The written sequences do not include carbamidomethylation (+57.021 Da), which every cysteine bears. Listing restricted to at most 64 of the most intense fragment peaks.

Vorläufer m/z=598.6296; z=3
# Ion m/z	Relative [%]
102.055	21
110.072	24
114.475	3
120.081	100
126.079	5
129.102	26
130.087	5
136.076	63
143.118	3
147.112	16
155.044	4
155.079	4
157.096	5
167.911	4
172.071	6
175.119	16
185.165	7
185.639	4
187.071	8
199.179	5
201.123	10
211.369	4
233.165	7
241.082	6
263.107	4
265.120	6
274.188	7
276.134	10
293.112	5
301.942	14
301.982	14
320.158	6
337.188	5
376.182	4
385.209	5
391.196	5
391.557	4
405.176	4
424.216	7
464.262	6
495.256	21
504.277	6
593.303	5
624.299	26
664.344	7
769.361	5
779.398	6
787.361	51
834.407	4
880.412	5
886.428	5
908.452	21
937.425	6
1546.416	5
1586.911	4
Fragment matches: y1 = 147.112, y2 = 337.188, y3 = 424.216, y4 = 495.256, y5 = 624.299, y6 = 787.361, y7 = 886.428, b3 = 391.196, b4 = 504.277, b6 = 779.398, b7 = 908.452, y1-H2O = 129.102, y1-NH3 = 130.087, y2-NH3 = 320.158, y6-H2O = 769.361, int YE-CO = 265.120, int FQ = 276.134, int YE = 293.112, int FQE = 405.176, imm E = 102.055, imm F = 120.081, imm Y = 136.076
Peptide matches:
1. FKDIFQEVYEASW(kyn)K	very likely, 90%
Mods: oxidation to kynurenine on W13; Molecular formula: C85H120N18O25; Calculated monoisotopic mass: 1792.8672 Da; Explained intensity: 66%; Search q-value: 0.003; Protein match: Cytosolic isocitrate dehydrogenase [NADP] (CICDH, Q9SRZ6); Protein positions: 223-236; Organism: Arabidopsis thaliana; Stretches of unproven order: F1-D3, F5-Q6

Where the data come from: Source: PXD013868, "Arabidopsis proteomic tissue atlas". The sample material stems from Arabidopsis thaliana. Experimental condition: strain: Columbia-0; genotype: wild type. Proteolysis: trypsin. The measurements used Q Exactive HF as the mass spectrometer and HCD for fragmentation.